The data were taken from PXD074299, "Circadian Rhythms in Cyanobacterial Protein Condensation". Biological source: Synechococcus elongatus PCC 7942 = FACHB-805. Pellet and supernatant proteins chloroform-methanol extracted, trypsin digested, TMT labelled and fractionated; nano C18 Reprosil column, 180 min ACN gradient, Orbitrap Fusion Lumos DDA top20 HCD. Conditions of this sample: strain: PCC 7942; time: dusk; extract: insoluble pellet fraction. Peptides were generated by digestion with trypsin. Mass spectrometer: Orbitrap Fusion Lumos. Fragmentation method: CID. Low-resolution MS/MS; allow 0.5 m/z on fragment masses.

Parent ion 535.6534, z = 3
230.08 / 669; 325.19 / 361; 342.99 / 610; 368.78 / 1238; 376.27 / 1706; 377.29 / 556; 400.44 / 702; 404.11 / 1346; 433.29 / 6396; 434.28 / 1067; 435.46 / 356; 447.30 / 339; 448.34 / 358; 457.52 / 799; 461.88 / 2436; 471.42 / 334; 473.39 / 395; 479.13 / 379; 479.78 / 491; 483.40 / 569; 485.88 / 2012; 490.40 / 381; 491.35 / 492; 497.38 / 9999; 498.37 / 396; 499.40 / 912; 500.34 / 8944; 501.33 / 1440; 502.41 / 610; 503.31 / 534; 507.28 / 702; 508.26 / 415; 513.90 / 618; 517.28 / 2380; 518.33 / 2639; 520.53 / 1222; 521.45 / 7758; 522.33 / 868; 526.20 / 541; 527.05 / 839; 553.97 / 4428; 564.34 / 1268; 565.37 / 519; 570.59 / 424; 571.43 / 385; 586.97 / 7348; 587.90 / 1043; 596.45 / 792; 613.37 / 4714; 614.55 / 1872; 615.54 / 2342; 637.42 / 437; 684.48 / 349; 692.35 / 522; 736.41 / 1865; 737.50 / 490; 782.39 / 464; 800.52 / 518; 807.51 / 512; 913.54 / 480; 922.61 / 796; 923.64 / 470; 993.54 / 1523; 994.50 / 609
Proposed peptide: (+229.16)-GELSAILGAMGK(+229.16)
How sure: probable, 90%
Monoisotopic mass: 1603.9373 Da
Precursor error: +0.7 ppm
Backbone bonds with an ion: 6 of 11
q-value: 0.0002
Species: Synechococcus elongatus
Explained peaks: {"521.45": "b9^2", "586.97": "b10^2", "433.29": "y2", "615.54": "b11^2", "485.88": "b8^2", "376.27": "y1", "564.34": "y3", "434.28": "y2+i", "377.29": "y1+i", "692.35": "y5", "565.37": "y3+i", "800.52": "b6", "913.54": "b7"}